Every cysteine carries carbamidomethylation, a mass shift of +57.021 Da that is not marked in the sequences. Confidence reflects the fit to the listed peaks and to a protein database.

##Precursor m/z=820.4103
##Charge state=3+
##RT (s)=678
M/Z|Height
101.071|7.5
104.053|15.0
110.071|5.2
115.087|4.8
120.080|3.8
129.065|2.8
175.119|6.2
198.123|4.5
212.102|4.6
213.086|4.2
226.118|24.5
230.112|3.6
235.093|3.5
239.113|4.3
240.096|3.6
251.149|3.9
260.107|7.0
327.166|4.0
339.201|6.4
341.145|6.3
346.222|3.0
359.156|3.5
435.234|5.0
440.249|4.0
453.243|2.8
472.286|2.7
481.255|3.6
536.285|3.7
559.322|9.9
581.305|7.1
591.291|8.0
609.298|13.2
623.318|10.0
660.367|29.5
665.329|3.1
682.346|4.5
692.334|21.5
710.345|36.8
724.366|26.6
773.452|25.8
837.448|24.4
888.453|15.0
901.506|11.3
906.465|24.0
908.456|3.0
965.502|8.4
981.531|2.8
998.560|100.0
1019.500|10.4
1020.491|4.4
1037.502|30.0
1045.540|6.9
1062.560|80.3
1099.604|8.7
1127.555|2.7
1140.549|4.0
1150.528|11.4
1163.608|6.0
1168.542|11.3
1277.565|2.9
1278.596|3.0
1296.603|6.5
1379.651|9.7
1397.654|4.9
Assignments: 175.119 -> y1 +R, 435.234 -> y3 +IM[Oxidation], 536.285 -> y4 +T, 623.318 -> y5 +S, 724.366 -> y6 +T, 837.448 -> y7 +L, 965.502 -> y8 +Q, 1062.560 -> y9 +P, 1163.608 -> y10 +T, 359.156 -> b3 +EQT, 609.298 -> b5 +LH, 710.345 -> b6 +T, 906.465 -> b8 +PV, 1037.502 -> b9 +M, 1168.542 -> b10 +M, 1296.603 -> b11 +Q, 1397.654 -> b12 +T, 472.286 -> y4-CH4SO, 559.322 -> y5-CH4SO, 660.367 -> y6-CH4SO, 773.452 -> y7-CH4SO, 901.506 -> y8-CH4SO, 998.560 -> y9-CH4SO, 1045.540 -> y9-NH3, 1099.604 -> y10-CH4SO, 240.096 -> b2-H2O, 341.145 -> b3-H2O, 591.291 -> b5-H2O, 692.334 -> b6-H2O, 888.453 -> b8-H2O, 1019.500 -> b9-H2O, 1150.528 -> b10-H2O, 1278.596 -> b11-H2O, 1379.651 -> b12-H2O, 230.112 -> a2, 581.305 -> a5, 682.346 -> a6, 1140.549 -> a10, 198.123 -> PQ-CO internal, 226.118 -> PQ internal, 239.113 -> HT internal, 251.149 -> LH internal, 260.107 -> MQ internal, 327.166 -> QTP internal, 339.201 -> PQL internal, 440.249 -> TPQL internal, 453.243 -> TLHT internal, 101.071 -> imm(Q), 104.053 -> imm(M), 110.071 -> imm(H)
Proposed sequence: EQTLHTPVMMQTPQLTSTIM[Oxidation]R
Confidence: 99%
Mods: oxidation on M20
Chemical formula: C103H175N29O34S3
Calculated monoisotopic mass: 2458.2018 Da
Residues the ladder does not order: E1-T3, L4-H5, P7-V8, I19-M20

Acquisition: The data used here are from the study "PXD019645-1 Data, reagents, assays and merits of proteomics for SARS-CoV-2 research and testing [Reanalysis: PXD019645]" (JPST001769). The proteins were cleaved with trypsin. Data acquired on Orbitrap Fusion Lumos.